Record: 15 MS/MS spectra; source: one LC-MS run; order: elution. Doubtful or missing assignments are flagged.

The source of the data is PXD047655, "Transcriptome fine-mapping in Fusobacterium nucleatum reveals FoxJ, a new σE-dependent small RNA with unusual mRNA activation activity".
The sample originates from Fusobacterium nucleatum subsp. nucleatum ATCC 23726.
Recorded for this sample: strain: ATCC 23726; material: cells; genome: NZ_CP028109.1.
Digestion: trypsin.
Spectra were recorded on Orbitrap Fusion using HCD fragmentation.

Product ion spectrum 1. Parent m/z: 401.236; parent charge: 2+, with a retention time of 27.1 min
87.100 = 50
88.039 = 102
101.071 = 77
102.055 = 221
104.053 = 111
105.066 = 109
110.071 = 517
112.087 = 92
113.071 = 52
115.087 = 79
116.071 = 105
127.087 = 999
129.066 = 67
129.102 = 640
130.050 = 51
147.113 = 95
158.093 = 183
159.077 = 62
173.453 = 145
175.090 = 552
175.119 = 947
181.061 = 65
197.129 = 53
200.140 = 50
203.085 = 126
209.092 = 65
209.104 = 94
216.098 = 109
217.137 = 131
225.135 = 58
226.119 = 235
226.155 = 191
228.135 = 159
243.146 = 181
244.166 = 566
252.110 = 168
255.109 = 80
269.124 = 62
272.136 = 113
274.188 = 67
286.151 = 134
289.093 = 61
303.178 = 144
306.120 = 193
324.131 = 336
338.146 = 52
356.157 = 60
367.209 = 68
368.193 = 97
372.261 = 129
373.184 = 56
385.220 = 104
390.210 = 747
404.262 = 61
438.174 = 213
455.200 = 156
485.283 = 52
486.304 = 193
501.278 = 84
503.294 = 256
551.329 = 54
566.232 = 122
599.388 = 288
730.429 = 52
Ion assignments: y1 +K at 147.113; y2 +P at 244.166; y3 +K at 372.261; y4 +N at 486.304; y5 +I at 599.388; y6 +M at 730.429; b2 +AM at 203.085; y1-H2O at 129.102; y2-H2O at 226.155; a2 at 175.090; immonium M at 104.053
Best hit: AMINKPK
How sure: almost certain
Bond coverage: 6 of 6 | Protein's organism: Fusobacterium nucleatum | Precursor neutral mass: 800.457 Da | Stretches of unproven order: none
Likely interfering peptide: DAHNQELSQR (3+, m/z 399.86): y1 at 175.119; y2 at 303.178; b3 at 324.131; y3 at 390.210; b4 at 438.174; y4 at 503.294; b5 at 566.232

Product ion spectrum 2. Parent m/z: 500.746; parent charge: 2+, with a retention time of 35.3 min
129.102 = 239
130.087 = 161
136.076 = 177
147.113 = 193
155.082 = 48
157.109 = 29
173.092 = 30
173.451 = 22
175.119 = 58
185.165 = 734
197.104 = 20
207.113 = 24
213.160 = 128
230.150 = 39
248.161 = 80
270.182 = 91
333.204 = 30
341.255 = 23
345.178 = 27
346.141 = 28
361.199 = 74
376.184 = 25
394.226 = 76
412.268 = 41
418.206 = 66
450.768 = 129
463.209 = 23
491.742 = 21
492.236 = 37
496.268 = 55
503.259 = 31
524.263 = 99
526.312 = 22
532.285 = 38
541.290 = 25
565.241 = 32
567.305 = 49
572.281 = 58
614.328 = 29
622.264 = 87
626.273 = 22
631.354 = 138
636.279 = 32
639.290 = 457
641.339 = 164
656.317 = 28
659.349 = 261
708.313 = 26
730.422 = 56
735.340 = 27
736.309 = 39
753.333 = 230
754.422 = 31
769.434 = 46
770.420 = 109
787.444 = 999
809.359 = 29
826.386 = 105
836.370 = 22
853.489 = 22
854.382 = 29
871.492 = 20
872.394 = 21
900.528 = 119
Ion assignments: y1 +K at 147.113; y2 +T at 248.161; b3 +RGF at 361.199; b4 +Y at 524.263; b5 +D at 639.290; b6 +N at 753.333; b7 +T at 854.382; y1-H2O at 129.102; y1-NH3 at 130.087; y2-H2O at 230.150; y3-NH3 at 345.178; b2-NH3 at 197.104; b5-NH3 at 622.264; b6-NH3 at 736.309; b7-H2O at 836.370; a3 at 333.204; a4 at 496.268; a7 at 826.386; precursor-H2O²⁺ at 491.742; precursor-NH3²⁺ at 492.236; immonium Y at 136.076
Best hit: RGFYDNTK
How sure: almost certain
Bond coverage: 5 of 7 | Protein's organism: Fusobacterium nucleatum | Precursor neutral mass: 999.477 Da | Stretches of unproven order: R1-F3
Likely interfering peptide: VIGVVRNDK (2+, m/z 500.30): b2 at 213.160; b3 at 270.182; y3 at 376.184; y4 at 532.285; y5 at 631.354; y6 at 730.422; y7 at 787.444; b8 at 853.489; y8 at 900.528

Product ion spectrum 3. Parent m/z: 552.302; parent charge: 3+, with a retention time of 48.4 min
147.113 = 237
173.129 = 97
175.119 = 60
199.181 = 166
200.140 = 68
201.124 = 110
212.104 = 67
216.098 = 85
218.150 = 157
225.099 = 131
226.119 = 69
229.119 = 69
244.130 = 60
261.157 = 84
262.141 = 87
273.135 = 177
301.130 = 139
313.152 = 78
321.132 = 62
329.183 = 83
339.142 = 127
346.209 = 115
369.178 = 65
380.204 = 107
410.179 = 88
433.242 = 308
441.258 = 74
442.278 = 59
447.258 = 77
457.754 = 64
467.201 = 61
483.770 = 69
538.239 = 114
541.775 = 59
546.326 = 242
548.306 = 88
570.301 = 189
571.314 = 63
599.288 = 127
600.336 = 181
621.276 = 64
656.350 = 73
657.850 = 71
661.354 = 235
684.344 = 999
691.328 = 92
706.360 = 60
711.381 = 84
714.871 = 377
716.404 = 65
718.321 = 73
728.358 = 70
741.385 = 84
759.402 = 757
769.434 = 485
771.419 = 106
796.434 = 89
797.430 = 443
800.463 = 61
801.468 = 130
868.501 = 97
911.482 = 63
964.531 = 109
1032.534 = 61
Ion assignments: y1 +K at 147.113; y2 +A at 218.150; y4 +GA at 346.209; y5 +T at 447.258; y6 +T at 548.306; y8 +PN at 759.402; y8²⁺ at 380.204; b5 at 441.258; b6 +E at 570.301; b7 +N at 684.344; b8 +I at 797.430; y2-H2O at 200.140; y2-NH3 at 201.124; y4-NH3 at 329.183; y8-H2O at 741.385; a7 at 656.350; a8 at 769.434; int PNT at 313.152
Best hit: ARAAAENIVPNTTGAAK
How sure: almost certain
Bond coverage: 10 of 16 | Protein's organism: Fusobacterium nucleatum | Precursor neutral mass: 1653.884 Da | Stretches of unproven order: A1-A5, P10-N11, G14-A15

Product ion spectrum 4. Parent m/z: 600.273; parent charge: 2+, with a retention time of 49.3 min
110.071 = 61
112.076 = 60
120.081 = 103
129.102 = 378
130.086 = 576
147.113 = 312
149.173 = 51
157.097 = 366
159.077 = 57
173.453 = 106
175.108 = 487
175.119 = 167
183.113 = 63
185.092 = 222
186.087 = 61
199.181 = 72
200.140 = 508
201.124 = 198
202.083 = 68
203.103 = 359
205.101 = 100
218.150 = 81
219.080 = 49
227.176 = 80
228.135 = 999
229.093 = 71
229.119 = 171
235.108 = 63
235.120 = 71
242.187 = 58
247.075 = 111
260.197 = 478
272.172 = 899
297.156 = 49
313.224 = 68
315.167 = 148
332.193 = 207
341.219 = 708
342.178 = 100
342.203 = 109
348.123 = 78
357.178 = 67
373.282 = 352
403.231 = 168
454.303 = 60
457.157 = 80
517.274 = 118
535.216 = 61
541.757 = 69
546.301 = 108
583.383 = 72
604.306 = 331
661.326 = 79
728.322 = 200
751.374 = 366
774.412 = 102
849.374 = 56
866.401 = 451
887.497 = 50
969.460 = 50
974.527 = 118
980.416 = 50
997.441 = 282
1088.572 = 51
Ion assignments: y1 +K at 147.113; y2 +A at 218.150; y3 +N at 332.193; y4 +A at 403.231; y5 +N at 517.274; y6 +S at 604.306; y7 +F at 751.374; y8 +D at 866.401; y9 +M at 997.441; b2 +TT at 203.103; y1-H2O at 129.102; y1-NH3 at 130.086; y2-H2O at 200.140; y2-NH3 at 201.124; y3-NH3 at 315.167; y8-NH3 at 849.374; y9-NH3 at 980.416; b2-H2O at 185.092; a2 at 175.108; int TMD at 348.123; immonium F at 120.081
Best hit: TTMDFSNANAK
How sure: almost certain
Bond coverage: 9 of 10 | Protein's organism: Fusobacterium nucleatum | Precursor neutral mass: 1198.531 Da | Stretches of unproven order: none

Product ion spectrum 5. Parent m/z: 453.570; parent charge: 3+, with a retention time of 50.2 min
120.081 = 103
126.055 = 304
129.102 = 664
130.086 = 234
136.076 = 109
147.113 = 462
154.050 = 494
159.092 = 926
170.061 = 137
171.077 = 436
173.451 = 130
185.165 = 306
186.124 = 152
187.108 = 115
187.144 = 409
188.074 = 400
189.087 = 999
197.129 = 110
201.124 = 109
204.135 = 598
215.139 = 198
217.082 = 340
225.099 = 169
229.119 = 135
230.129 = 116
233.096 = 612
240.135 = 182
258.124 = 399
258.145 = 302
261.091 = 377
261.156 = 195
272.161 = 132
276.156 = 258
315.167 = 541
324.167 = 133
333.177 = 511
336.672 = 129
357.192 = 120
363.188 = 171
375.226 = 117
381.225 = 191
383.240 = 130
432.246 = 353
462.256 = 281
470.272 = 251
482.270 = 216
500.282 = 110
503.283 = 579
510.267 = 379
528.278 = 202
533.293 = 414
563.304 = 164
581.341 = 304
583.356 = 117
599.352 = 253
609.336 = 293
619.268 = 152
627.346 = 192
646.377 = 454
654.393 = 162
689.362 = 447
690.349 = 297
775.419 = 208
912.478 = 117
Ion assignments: y1 +K at 147.113; y2 +N at 261.156; y5 +EDN at 619.268; b4 at 528.278; b5 +V at 627.346; y1-H2O at 129.102; y1-NH3 at 130.086; b3-H2O at 381.225; b4-H2O at 510.267; b5-H2O at 609.336; a2 at 215.139; a4 at 500.282; a5 at 599.352
Best hit: ELREVLEDNNK
How sure: highly likely
Bond coverage: 5 of 10 | Protein's organism: Fusobacterium nucleatum | Precursor neutral mass: 1357.688 Da | Stretches of unproven order: E1-E4, E7-N9
Likely interfering peptide: MEIASVEK (2+, m/z 453.73): b2 at 261.091; y2 at 276.156; y3 at 375.226; y4 at 462.256; y5 at 533.293; y6 at 646.377; y7 at 775.419

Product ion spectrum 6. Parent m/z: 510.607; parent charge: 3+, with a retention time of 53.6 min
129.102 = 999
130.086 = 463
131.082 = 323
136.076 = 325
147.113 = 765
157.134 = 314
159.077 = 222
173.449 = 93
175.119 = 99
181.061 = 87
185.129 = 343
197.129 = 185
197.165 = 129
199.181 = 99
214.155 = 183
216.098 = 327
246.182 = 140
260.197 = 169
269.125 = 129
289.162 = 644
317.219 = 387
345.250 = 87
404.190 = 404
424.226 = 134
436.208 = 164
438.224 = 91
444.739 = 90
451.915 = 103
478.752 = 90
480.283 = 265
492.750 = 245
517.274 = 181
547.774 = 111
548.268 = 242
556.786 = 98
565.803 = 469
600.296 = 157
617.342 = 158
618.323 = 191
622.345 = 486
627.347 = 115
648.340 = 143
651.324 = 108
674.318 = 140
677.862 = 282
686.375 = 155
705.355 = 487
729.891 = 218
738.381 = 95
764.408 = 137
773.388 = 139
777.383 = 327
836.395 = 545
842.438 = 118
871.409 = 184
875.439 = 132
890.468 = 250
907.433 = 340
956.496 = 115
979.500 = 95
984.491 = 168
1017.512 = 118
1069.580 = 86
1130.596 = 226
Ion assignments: y1 +K at 147.113; y2 +L at 260.197; y3 +G at 317.219; y4 +Y at 480.283; y5 +H at 617.342; y7²⁺ +RD at 444.739; y8 +E at 1017.512; y9 +L at 1130.596; y9²⁺ at 565.803; y10²⁺ +I at 622.345; y11²⁺ +Q at 686.375; y12²⁺ +S at 729.891; b2 +AS at 159.077; y1-H2O at 129.102; y1-NH3 at 130.086; y11-NH3²⁺ at 677.862; b3-H2O at 269.125; a2 at 131.082; immonium Y at 136.076
Best hit: ASQILERDHYGLK
How sure: almost certain
Bond coverage: 11 of 12 | Protein's organism: Fusobacterium nucleatum | Precursor neutral mass: 1528.799 Da | Stretches of unproven order: R7-D8
Likely interfering peptide: IAMSTLDGGR (2+, m/z 510.76): y1 at 175.119; b2 at 185.129; y3 at 289.162; y4 at 404.190; y5 at 517.274; y6 at 618.323; y7 at 705.355; y8 at 836.395; y9 at 907.433

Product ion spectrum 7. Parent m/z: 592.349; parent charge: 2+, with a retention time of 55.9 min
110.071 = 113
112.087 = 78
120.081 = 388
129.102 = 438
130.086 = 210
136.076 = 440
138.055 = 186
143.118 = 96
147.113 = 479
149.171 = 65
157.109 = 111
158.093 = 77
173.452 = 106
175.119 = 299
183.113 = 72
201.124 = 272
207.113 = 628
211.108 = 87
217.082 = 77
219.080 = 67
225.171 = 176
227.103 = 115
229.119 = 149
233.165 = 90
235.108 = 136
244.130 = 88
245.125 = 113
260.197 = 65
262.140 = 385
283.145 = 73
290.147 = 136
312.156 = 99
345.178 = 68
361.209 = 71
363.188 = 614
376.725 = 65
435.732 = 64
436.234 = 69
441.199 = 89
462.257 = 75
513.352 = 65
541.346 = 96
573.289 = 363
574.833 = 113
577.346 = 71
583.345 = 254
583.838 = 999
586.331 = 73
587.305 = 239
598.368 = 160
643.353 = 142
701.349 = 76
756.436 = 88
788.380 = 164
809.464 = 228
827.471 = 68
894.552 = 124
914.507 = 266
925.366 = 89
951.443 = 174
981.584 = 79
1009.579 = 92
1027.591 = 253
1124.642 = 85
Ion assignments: y1 +R at 175.119; y6 at 586.331; y7 +G at 643.353; y8 +L at 756.436; y9 +A at 827.471; y10 +S at 914.507; y11 +I at 1027.591; b5 at 541.346; b6 +G at 598.368; b8²⁺ +PG at 376.725; b9 +G at 809.464; b11 +LS at 1009.579; y1-H2O at 157.109; y1-NH3 at 158.093; y2-NH3 at 245.125; a5 at 513.352; a11 at 981.584; precursor-H2O²⁺ at 583.345; precursor-NH3²⁺ at 583.838; immonium R-NH3 at 112.087
Best hit: RISALGPGGLSR
How sure: almost certain
Bond coverage: 9 of 11 | Protein's organism: Fusobacterium nucleatum | Precursor neutral mass: 1182.683 Da | Stretches of unproven order: P7-G8, L10-S11

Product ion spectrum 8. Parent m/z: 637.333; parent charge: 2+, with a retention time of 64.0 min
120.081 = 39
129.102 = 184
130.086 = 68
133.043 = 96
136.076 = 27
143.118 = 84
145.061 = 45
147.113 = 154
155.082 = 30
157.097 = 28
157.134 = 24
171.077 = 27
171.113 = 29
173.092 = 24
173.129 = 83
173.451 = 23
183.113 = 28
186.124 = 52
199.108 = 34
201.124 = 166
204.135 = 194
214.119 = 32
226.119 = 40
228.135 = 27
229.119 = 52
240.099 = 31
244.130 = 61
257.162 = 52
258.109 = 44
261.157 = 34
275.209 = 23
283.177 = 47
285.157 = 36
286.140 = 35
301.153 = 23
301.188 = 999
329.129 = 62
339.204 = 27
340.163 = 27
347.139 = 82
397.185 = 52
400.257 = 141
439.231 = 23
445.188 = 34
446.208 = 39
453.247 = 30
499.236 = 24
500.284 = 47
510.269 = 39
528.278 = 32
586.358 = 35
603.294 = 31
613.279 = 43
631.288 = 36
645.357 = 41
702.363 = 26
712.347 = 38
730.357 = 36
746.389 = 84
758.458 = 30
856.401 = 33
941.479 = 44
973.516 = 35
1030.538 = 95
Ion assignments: y1 +K at 147.113; y2 +G at 204.135; y3 +P at 301.188; y4 +V at 400.257; y6 +SV at 586.358; y7 +C(cam) at 746.389; y10 +GGI at 973.516; y11 +G at 1030.538; b2 +SG at 145.061; b3 +V at 244.130; b4 +G at 301.153; b7 +GGI at 528.278; y1-H2O at 129.102; y1-NH3 at 130.086; y2-H2O at 186.124; y3-H2O at 283.177; b3-H2O at 226.119; b5-H2O at 340.163; b6-H2O at 397.185; b7-H2O at 510.269; b10-H2O at 856.401; a7 at 500.284; int GI-CO at 143.118; int PG at 155.082; int GV at 157.097; int GI at 171.113; int GVG at 214.119; int GGI at 228.135; int GGGI at 285.157; int C(cam)SV-H2O at 329.129; int C(cam)SV at 347.139; int C(cam)SVV at 446.208; immonium C(cam) at 133.043
Best hit: SGVGGGIC(cam)SVVPGK
How sure: almost certain
Bond coverage: 9 of 13 | Protein's organism: Fusobacterium nucleatum | Precursor neutral mass: 1272.651 Da | Stretches of unproven order: S1-G2, G5-I7, S9-V10

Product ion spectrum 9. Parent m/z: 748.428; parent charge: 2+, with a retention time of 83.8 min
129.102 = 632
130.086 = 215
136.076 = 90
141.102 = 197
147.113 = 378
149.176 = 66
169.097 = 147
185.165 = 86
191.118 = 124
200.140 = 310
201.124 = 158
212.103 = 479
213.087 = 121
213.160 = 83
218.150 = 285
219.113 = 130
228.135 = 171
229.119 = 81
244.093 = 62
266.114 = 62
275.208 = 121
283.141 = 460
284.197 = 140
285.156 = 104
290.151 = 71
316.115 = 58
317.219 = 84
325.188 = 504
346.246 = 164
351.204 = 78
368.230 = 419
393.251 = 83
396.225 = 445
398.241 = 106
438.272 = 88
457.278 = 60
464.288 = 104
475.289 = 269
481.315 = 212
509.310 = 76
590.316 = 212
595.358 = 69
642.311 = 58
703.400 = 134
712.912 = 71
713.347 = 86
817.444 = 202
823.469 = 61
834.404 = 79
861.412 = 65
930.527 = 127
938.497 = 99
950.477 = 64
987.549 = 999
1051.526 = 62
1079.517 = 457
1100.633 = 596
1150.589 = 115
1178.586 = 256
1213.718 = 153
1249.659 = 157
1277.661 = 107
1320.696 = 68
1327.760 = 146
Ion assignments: y1 +K at 147.113; y2 +K at 275.208; y3 +A at 346.246; y4 +E at 475.289; y5 +D at 590.316; y6 +I at 703.400; y7 +N at 817.444; y8 +L at 930.527; y9 +G at 987.549; y10 +L at 1100.633; y11 +L at 1213.718; y12 +N at 1327.760; y13²⁺ +P at 712.912; b2 +AP at 169.097; b3 +N at 283.141; b4 +L at 396.225; b5 +L at 509.310; y1-H2O at 129.102; y1-NH3 at 130.086; y4-H2O at 457.278; b3-NH3 at 266.114; a2 at 141.102; a4 at 368.230; a5 at 481.315; int AK at 200.140; int ID-CO at 201.124; int PN at 212.103; int NL at 228.135; int ID at 229.119; int LLG at 284.197; int GLN at 285.156; int DEA at 316.115; int PNL at 325.188; int NLLG at 398.241; int PNLL at 438.272
Best hit: APNLLGLNIDEAKK
How sure: almost certain
Bond coverage: 13 of 13 | Protein's organism: Fusobacterium nucleatum | Precursor neutral mass: 1494.841 Da | Stretches of unproven order: none

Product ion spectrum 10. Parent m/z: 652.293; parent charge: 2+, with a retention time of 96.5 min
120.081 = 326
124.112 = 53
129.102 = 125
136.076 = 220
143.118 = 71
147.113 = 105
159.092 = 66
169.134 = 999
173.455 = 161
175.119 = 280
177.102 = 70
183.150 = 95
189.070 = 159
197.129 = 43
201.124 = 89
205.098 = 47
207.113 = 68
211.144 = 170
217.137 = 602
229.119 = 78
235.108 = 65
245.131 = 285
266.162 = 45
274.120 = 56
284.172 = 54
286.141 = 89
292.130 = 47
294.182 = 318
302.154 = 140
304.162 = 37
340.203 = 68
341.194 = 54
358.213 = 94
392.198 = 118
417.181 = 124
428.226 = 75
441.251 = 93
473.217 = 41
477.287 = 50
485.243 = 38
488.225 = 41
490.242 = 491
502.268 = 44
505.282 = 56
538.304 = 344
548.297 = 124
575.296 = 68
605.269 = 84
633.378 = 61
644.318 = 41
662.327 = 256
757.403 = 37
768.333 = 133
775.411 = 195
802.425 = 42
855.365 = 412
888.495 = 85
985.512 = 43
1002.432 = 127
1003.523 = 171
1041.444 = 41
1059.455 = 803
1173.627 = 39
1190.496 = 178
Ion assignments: y1 +R at 175.119; y2 +E at 304.162; y3 +W at 490.242; y4 +D at 605.269; y5 +Y at 768.333; y6 +S at 855.365; y7 +F at 1002.432; y8 +G at 1059.455; y9 +M at 1190.496; b2 +LM at 245.131; b3 +G at 302.154; y3-NH3 at 473.217; y8-H2O at 1041.444; a2 at 217.137; int GF-CO at 177.102; int GF at 205.098; int FS-CO at 207.113; int FS at 235.108; int GFS-H2O at 274.120; int GFS at 292.130; immonium F at 120.081; immonium Y at 136.076; immonium W at 159.092
Best hit: LMGFSYDWER
How sure: almost certain
Bond coverage: 9 of 9 | Protein's organism: Fusobacterium nucleatum | Precursor neutral mass: 1302.571 Da | Stretches of unproven order: none
Likely interfering peptide: MGIDLLSFSGHK (2+, m/z 652.84): y1 at 147.113; b2 at 189.070; y2 at 284.172; y3 at 341.194; b4 at 417.181; y4 at 428.226; y5 at 575.296; y6 at 662.327; y7 at 775.411; y8 at 888.495; y9 at 1003.523; y11 at 1173.627

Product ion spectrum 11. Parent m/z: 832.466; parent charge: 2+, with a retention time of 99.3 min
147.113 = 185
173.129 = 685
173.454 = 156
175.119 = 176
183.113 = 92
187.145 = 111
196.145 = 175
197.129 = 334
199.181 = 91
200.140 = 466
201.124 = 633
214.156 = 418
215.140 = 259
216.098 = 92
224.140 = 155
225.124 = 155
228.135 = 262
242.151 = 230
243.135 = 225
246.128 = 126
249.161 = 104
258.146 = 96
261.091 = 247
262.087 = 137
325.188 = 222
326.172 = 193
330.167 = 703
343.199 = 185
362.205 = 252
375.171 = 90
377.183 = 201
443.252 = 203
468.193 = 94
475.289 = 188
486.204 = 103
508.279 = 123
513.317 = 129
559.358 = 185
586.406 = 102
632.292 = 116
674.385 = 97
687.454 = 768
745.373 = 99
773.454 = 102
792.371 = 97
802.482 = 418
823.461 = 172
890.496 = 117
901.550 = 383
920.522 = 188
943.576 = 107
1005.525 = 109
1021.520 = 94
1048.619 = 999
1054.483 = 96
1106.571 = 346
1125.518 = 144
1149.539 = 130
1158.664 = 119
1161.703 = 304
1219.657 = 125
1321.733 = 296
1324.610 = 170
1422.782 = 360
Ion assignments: y1 +K at 147.113; y5 at 586.406; y6 +T at 687.454; y7 +D at 802.482; y8 +V at 901.550; y9 +F at 1048.619; y10 +I at 1161.703; y11 +C(cam) at 1321.733; y12 +T at 1422.782; b2 +QL at 242.151; b3 +T at 343.199; b2-H2O at 224.140; b2-NH3 at 225.124; b3-H2O at 325.188; b3-NH3 at 326.172; b4-NH3 at 486.204; b6-H2O at 745.373; a2 at 214.156; precursor-H2O²⁺ at 823.461; int LTC(cam) at 375.171
Best hit: QLTC(cam)IFVDTGLLRK
How sure: almost certain
Bond coverage: 9 of 13 | Protein's organism: Fusobacterium nucleatum | Precursor neutral mass: 1662.917 Da | Stretches of unproven order: Q1-L2, G10-R13
Likely interfering peptide: SIELITDTSNILSQK (2+, m/z 831.45): b2 at 201.124; b3 at 330.167; y3 at 362.205; b4 at 443.252; y4 at 475.289; y8 at 890.496; y9 at 1005.525; y10 at 1106.571; y11 at 1219.657

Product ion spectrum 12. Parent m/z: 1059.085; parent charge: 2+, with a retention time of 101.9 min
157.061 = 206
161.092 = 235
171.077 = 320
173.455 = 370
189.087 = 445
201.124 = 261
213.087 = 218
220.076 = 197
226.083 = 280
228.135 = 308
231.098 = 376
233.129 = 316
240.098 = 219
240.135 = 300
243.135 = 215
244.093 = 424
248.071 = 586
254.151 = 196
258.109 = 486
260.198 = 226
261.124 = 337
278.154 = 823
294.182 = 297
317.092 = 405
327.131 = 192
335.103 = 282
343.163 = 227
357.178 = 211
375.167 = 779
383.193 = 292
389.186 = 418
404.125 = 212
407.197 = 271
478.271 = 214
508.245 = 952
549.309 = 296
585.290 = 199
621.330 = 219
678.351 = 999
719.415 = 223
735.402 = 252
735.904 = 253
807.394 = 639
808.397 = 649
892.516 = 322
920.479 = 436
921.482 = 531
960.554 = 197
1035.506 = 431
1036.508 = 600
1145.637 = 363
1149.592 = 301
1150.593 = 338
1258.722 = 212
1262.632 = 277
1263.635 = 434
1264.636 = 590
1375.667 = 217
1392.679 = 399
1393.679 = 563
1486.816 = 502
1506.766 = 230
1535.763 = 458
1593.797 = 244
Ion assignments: y2 +IK at 260.198; y4 +SM at 478.271; y5 +A at 549.309; y7 +AV at 719.415; y10 +GAI at 960.554; y12 +NA at 1145.637; y13 +I at 1258.722; y15 +PM at 1486.816; b14²⁺ at 735.402; b18-H2O²⁺ at 920.479; b14²⁺ M+1 at 735.904
Best hit: KKPYNPMINAGAIAVASMIK
How sure: highly likely
Bond coverage: 9 of 19 | Protein's organism: Fusobacterium nucleatum | Precursor neutral mass: 2116.155 Da | Stretches of unproven order: K1-N5, P6-M7, N9-A10, G11-I13, S17-M18, I19-K20

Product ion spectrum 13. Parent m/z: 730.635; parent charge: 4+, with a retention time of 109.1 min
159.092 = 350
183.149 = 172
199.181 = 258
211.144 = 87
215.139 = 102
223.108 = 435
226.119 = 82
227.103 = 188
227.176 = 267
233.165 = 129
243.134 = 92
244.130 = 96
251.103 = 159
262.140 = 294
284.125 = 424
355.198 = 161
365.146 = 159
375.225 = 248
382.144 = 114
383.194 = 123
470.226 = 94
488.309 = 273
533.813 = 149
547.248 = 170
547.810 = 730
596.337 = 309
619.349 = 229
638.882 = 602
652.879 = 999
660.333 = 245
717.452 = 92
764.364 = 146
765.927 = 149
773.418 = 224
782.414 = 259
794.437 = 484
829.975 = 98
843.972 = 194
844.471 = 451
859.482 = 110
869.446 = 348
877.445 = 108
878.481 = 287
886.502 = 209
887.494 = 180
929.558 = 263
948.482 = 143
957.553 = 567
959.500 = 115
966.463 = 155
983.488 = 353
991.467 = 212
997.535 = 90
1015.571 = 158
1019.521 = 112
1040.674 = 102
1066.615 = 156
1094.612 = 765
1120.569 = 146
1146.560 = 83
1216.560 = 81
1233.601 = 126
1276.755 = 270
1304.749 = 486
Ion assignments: y2 +DK at 262.140; y3 +L at 375.225; y4 +L at 488.309; y5 +M at 619.349; y6 +Y at 782.414; y7 +S at 869.446; y8 +N at 983.488; y9 +Y at 1146.560; b7 at 844.471; b8 +I at 957.553; b9 +H at 1094.612; b9²⁺ at 547.810; b10²⁺ +P at 596.337; b11 +I at 1304.749; b11²⁺ at 652.879; b13²⁺ +PE at 765.927; b14²⁺ +G at 794.437; b15²⁺ +V at 843.972; b16²⁺ +S at 887.494; y2-H2O at 244.130; y6-NH3²⁺ at 383.194; y8-NH3 at 966.463; y10-NH3 at 1216.560; b16-H2O²⁺ at 878.481; a8 at 929.558; a9 at 1066.615; a11 at 1276.755; int PI-CO at 183.149; int LL-CO at 199.181; int PI at 211.144; int SY-CO at 223.108; int PE at 227.103; int LL at 227.176; int SY at 251.103; int PEG at 284.125; int SYN at 365.146; int SYM at 382.144; int PEGVS at 470.226
Best hit: RLALFENIHPIPEGVSYNSYMLLDK
How sure: almost certain
Bond coverage: 16 of 24 | Protein's organism: Fusobacterium nucleatum | Precursor neutral mass: 2918.511 Da | Stretches of unproven order: R1-N7, P12-E13, D24-K25

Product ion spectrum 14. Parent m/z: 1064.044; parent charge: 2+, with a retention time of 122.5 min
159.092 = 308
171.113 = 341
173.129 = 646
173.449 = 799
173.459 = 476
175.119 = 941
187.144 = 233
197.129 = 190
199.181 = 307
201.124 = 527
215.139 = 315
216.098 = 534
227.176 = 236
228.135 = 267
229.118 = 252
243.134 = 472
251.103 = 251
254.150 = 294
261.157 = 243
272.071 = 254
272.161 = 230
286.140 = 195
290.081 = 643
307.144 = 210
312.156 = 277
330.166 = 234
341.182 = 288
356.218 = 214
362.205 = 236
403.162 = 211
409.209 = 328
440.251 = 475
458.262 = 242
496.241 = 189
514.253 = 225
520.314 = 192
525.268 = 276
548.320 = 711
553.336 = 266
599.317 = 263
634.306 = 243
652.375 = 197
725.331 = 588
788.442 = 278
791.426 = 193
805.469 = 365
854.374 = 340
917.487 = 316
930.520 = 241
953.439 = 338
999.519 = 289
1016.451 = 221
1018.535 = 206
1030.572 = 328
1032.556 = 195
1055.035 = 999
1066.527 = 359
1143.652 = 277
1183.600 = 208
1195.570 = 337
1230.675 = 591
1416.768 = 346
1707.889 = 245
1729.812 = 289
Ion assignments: y1 +R at 175.119; y4 +PYI at 548.320; y6 +TR at 805.469; y16²⁺ at 999.519; b2 +EC(cam) at 290.081; b3 +I at 403.162; y6-NH3 at 788.442; y7-NH3 at 917.487; y8-NH3 at 1030.572; y9-NH3 at 1143.652; y10-NH3 at 1230.675; y11-NH3 at 1416.768; y14-NH3 at 1707.889; b2-H2O at 272.071; precursor-H2O²⁺ at 1055.035; int ILE at 356.218; immonium W at 159.092
Best hit: EC(cam)IGSFWSILETRPYIR
How sure: highly likely
Bond coverage: 6 of 16 | Protein's organism: Fusobacterium nucleatum | Precursor neutral mass: 2126.073 Da | Stretches of unproven order: G4-E11, T12-R13, P14-I16

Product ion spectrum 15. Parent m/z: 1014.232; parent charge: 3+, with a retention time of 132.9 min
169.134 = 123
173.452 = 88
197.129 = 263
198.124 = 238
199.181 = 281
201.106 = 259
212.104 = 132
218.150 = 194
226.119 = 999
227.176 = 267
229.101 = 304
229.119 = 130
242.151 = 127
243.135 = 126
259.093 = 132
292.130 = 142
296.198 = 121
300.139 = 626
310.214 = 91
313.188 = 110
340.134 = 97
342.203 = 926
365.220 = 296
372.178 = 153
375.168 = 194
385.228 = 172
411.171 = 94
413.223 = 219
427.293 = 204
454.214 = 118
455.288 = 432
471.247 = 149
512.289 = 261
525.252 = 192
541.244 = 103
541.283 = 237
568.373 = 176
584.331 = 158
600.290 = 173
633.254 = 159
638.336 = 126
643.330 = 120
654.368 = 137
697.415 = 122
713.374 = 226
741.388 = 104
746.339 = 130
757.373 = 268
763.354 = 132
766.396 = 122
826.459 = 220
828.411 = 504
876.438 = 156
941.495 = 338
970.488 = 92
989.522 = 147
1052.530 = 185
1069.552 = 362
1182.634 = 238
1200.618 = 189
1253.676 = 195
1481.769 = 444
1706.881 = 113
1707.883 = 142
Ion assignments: b2 +VP at 197.129; b3 +V at 296.198; a2 at 169.134
Best hit: VPVITGSITELVTVLGKEVTVEEINAAMK
How sure: about even
Precursor neutral mass: 3039.674 Da
Likely interfering peptide: LLDLIEEYQTIPQPMAIQIANMFFAK (3+, m/z 1013.20): y2 at 218.150; b2 at 227.176; b3 at 342.203; y3 at 365.220; b4 at 455.288; y4 at 512.289; b5 at 568.373; y5 at 643.330; b6 at 697.415; y6 at 757.373; b7 at 826.459; y7 at 828.411; y8 at 941.495; b8 at 989.522; y9 at 1069.552; y10 at 1182.634; y11 at 1253.676; y13 at 1481.769; y15 at 1706.881